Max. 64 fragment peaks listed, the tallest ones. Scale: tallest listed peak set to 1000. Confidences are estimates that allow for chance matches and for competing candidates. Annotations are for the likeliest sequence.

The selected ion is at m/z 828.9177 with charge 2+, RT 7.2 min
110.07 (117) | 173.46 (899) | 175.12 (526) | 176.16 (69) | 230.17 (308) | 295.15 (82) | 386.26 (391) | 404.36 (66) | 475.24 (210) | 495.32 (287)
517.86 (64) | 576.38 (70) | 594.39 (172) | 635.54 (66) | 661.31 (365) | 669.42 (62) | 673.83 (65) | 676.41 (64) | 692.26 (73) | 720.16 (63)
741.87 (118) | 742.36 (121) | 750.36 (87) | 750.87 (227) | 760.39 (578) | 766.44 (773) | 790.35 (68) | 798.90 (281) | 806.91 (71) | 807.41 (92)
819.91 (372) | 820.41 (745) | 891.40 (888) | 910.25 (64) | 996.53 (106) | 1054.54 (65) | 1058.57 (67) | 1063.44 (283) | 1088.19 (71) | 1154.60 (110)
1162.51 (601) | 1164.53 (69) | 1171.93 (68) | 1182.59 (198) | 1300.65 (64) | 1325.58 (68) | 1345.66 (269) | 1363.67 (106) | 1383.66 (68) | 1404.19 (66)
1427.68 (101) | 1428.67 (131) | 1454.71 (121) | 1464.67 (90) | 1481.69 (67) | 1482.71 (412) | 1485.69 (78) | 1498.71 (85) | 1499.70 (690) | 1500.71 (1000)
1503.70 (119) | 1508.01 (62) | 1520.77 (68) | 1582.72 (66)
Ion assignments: [(175.12, "y1 +R"), (475.24, "y3 +YH"), (661.31, "y5 +GE"), (790.35, "y6 +E"), (891.40, "y7 +T"), (1063.44, "y9 +GD"), (1162.51, "y10 +V"), (760.39, "y11(2+) +K[+229.1629]"), (495.32, "b2 +HK[+229.1629]"), (594.39, "b3 +V"), (766.44, "b5 +GD"), (996.53, "b7 +TE"), (1182.59, "b9 +GE"), (1345.66, "b10 +Y"), (1482.71, "b11 +H"), (741.87, "b11(2+)"), (295.15, "y2-NH3"), (576.38, "b3-H2O"), (1154.60, "a9"), (819.91, "prec-H2O(2+)"), (820.41, "prec-NH3(2+)"), (110.07, "imm(H)"), (230.17, "whole tag"), (742.36, "b11(2+) isotope")]
Best hit: HK[+229.1629]VGDTEGEYHR
Certainty: 99%
Formula: C68[13C]4H110N21[15N]O23 | Mass error: -0.6 ppm | Backbone bonds with an ion: 9 of 11 | Source protein: A-kinase anchor protein 4 (AKAP4, Q5JQC9) | Residues whose order the peaks leave open: G4-D5, G8-E9

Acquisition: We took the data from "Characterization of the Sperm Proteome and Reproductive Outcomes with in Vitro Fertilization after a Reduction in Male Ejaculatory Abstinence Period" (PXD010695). The analysed material came from Homo sapiens. Sample details: material: sperm from semen; clinical group: normal. Enzyme: trypsin. Instrument used: Orbitrap Fusion. Fragmentation used: HCD.